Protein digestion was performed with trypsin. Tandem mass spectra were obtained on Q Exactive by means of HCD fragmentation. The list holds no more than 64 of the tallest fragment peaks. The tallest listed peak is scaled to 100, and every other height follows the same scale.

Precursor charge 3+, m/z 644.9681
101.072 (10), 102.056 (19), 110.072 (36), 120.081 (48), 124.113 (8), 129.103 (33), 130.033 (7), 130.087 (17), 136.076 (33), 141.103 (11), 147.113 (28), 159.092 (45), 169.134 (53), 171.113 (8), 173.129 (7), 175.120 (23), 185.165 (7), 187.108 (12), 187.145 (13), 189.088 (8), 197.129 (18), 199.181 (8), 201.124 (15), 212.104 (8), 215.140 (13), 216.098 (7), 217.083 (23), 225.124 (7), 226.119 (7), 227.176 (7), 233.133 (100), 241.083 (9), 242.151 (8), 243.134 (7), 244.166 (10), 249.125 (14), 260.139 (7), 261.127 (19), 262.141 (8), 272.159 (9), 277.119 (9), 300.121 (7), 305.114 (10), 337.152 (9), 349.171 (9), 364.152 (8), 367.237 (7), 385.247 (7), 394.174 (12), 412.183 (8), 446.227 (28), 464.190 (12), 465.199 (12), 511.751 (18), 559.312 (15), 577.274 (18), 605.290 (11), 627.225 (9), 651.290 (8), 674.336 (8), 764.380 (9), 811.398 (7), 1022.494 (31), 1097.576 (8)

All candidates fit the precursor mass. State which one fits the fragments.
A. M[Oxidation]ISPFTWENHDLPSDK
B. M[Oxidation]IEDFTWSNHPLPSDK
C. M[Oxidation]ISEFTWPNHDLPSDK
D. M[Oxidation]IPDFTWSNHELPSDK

C, which is M[Oxidation]ISEFTWPNHDLPSDK. Looking at matched b and y ions, we get 8 for A, 6 for B, 10 for C and 6 for D.

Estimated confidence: 99%
Explained peaks: 147.113: y(1)+; 262.141: y(2)+; 349.171: y(3)+; 446.227: y(4)+; 559.312: y(5)+; 674.336: y(6)+; 811.398: y(7)+; 1022.494: y(9)+; 511.751: y(9)++; 261.127: b(2)+; 129.103: y(1)-H2O+; 130.087: y(1)-NH3+; 197.129: b(2)-CH4SO+; 233.133: a(2)+; 173.129: internal-IS-CO; 189.088: internal-SE-CO; 201.124: internal-IS; 212.104: internal-PN; 217.083: internal-SE; 249.125: internal-FT; 277.119: internal-EF; 300.121: internal-PSD; 364.152: internal-SEF; 464.190: internal-PNHD; 465.199: internal-SEFT; 577.274: internal-PNHDL; 102.056: immonium E; 110.072: immonium H; 120.081: immonium F; 159.092: immonium W